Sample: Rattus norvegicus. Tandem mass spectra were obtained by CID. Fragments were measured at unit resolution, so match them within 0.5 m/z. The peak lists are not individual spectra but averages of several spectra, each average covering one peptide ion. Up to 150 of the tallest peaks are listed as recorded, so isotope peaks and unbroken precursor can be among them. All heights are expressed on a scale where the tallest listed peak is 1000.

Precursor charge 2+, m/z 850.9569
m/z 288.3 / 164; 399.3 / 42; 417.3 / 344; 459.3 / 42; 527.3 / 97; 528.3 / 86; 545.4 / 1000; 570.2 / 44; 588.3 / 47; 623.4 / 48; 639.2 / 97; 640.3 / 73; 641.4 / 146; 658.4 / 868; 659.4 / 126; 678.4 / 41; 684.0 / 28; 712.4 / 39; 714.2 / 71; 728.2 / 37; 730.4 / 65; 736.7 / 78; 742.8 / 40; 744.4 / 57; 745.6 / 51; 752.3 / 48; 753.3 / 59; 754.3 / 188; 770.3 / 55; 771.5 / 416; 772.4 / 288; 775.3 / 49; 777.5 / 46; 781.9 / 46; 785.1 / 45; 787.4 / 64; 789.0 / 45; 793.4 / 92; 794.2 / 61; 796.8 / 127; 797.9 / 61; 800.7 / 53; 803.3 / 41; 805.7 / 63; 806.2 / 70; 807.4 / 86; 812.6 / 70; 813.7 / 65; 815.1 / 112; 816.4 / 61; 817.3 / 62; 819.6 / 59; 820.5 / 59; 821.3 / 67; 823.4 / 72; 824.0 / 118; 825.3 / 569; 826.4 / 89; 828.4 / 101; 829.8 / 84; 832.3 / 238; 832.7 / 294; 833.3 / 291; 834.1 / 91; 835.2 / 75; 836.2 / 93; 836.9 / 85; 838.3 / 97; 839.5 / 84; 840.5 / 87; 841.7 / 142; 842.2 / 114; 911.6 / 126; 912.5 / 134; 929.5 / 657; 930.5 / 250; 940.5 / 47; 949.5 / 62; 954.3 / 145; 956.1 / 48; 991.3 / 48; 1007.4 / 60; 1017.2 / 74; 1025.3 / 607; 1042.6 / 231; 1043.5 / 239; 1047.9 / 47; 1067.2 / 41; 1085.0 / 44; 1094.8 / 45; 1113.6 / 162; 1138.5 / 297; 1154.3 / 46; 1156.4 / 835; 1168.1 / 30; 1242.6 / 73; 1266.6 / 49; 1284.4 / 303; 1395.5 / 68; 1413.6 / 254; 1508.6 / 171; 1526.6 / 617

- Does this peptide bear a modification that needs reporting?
  No modifications to list.

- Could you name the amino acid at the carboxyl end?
  Arginine (R)

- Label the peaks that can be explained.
  288.3 y2 +LR, 417.3 y3 +E, 545.4 y4 +Q, 658.4 y5 +L, 771.5 y6 +L, 929.5 y8 +AS, 1042.6 y9 +L, 1113.6 y10 +A, 1242.6 y11 +E, 678.4 y12++ +L, 807.4 y14++ +EE, 459.3 b4, 588.3 b5 +E, 1043.5 b10, 1156.4 b11 +L, 1284.4 b12 +Q, 1413.6 b13 +E, 1526.6 b14 +L, 399.3 y3-H2O, 527.3 y4-H2O, 840.5 y7-H2O, 911.6 y8-H2O, 570.2 b5-H2O, 754.3 b7-H2O, 825.3 b8-H2O, 1138.5 b11-H2O, 1266.6 b12-H2O, 744.4 a7, 641.4 b6-H2O or y5-NH3, 912.5 b9-H2O or y8-NH3, 842.2 p-H2O++, 826.4 b8-H2O isotope

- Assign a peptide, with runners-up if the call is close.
  SEELEALASLLQELR
Confidence: firm
Competing matches: nothing close